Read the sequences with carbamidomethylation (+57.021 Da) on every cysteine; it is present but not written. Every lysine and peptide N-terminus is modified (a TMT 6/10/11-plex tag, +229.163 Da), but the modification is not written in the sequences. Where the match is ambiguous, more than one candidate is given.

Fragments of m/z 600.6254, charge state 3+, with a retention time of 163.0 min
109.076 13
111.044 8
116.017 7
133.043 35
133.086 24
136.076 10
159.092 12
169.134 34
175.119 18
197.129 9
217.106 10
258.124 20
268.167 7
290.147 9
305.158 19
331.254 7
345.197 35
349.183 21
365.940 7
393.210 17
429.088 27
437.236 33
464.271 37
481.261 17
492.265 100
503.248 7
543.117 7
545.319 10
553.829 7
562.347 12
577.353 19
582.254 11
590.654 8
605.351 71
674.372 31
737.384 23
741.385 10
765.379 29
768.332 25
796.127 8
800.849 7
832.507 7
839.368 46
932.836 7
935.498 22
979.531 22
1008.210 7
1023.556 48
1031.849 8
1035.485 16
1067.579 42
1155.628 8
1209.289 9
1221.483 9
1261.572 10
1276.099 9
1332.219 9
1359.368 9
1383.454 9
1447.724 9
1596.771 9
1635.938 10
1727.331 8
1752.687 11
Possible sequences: {"DFLCPVAWYEDR": 0.99}
Modifications: only the fixed ones
Elemental formula: C80[13C]4H119N18[15N]O23S
Monoisotopic mass: 1798.8551 Da
Mass error: -0.4 ppm
Matched intensity: 43%
Bonds covered: 9 of 11
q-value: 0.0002
Protein match: Homogentisate 1,2-dioxygenase (A0A3Q2CKA6)
Protein positions: 226-237
Neutral mass: 1798.854 Da
Ions assigned: y1 = 175.119, y2 = 290.147, y4 = 582.254, y5 = 768.332, y6 = 839.368, y8 = 1035.485, b1 = 345.197, b2 = 492.265, b3 = 605.351, b4 = 765.379, a2 = 464.271, a3 = 577.353, a4 = 737.384, int(PVA) = 268.167, immonium C(cam) = 133.043, immonium Y = 136.076, immonium W = 159.092

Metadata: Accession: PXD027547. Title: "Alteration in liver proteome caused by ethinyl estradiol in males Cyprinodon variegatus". Sample species: Cyprinodon variegatus. The sample: run type: fraction series; material: liver; sex: male; TMT mix: 5 ethinyl estradiol 100 ng/L pools and 5 solvent control (DMSO) pools; time: 7 days exposure. Peptides were produced with trypsin as the protease. The instrument in this experiment was LTQ Orbitrap Elite.